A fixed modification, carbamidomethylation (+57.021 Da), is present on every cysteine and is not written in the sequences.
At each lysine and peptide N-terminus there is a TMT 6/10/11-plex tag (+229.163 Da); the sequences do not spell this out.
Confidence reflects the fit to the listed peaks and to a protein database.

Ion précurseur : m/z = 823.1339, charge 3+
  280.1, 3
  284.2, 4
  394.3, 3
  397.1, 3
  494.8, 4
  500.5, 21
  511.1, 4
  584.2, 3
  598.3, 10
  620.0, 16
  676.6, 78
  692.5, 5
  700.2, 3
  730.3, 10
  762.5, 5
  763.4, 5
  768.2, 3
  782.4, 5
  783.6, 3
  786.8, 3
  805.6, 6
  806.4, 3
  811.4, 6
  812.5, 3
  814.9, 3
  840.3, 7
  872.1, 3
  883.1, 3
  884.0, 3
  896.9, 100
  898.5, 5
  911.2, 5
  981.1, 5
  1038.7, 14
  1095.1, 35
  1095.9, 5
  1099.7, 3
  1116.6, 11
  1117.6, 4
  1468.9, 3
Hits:
1. KAELVPAALPDDLPADINF | firm
Modifications: only the fixed ones
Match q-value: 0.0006
Observed mass: 2466.380 Da
Residues the ladder does not order: K1-E3, L4-V5, P6-A8, P10-D11, P14-I17, N18-F19
Peak labels: 896.9 = b_13++ | 676.6 = b_9++ | 1095.1 = b_17++ | 500.5 = b_5++ | 620.0 = b_8++ | 1116.6 = y_10 | 840.3 = b_12++ | 782.4 = b_11++ | 1117.6 = y_10 iso1 | 280.1 = y_2 | 394.3 = b_3++ | 1468.9 = y_14

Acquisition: The sample originates from Paratrimastix pyriformis. Experimental condition: material: cells; tmt channels: differential centrifugation subcellular fractions (LOPIT). Digestion of the proteins employed trypsin. Instrument used: Orbitrap Fusion. Fragmentation used: CID. Fragments were measured at unit resolution, so match them within 0.5 m/z.